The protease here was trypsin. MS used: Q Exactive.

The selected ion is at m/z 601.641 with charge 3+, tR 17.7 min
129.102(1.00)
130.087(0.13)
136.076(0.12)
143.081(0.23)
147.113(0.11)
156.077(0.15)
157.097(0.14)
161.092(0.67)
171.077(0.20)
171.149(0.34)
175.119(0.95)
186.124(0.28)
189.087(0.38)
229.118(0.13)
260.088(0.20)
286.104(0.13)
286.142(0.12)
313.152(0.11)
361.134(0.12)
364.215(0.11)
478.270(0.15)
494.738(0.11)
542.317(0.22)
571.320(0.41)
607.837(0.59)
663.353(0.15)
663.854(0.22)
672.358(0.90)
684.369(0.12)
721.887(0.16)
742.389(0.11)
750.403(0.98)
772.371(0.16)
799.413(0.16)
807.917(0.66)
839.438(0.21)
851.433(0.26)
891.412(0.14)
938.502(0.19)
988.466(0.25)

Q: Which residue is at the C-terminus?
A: Arginine, symbol R.

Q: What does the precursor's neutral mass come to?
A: First m/z − 1.00728, then × 3: 1801.901 Da.

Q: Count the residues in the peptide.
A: Length: 16 residues.

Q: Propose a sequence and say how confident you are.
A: TSDGVEMKVERPVAER (0.99)

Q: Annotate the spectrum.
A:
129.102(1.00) [int(GV-CO)]
130.087(0.13) [unassigned]
136.076(0.12) [unassigned]
143.081(0.23) [unassigned]
147.113(0.11) [unassigned]
156.077(0.15) [unassigned]
157.097(0.14) [int(GV)]
161.092(0.67) [a2]
171.077(0.20) [b2-H2O]
171.149(0.34) [unassigned]
175.119(0.95) [y1]
186.124(0.28) [unassigned]
189.087(0.38) [b2]
229.118(0.13) [int(VE)]
260.088(0.20) [int(SDG)]
286.104(0.13) [b3-H2O]
286.142(0.12) [int(GVE)]
313.152(0.11) [unassigned]
361.134(0.12) [b4]
364.215(0.11) [y6^2]
478.270(0.15) [y8^2]
494.738(0.11) [unassigned]
542.317(0.22) [y9^2]
571.320(0.41) [y5]
607.837(0.59) [y10^2]
663.353(0.15) [y11-H2O^2]
663.854(0.22) [y11-H2O^2+i]
672.358(0.90) [y11^2]
684.369(0.12) [unassigned]
721.887(0.16) [y12^2]
742.389(0.11) [unassigned]
750.403(0.98) [y13^2]
772.371(0.16) [unassigned]
799.413(0.16) [unassigned]
807.917(0.66) [y14^2]
839.438(0.21) [y7-NH3]
851.433(0.26) [y15^2]
891.412(0.14) [unassigned]
938.502(0.19) [y8-NH3]
988.466(0.25) [unassigned]

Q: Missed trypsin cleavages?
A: 1, located after K8.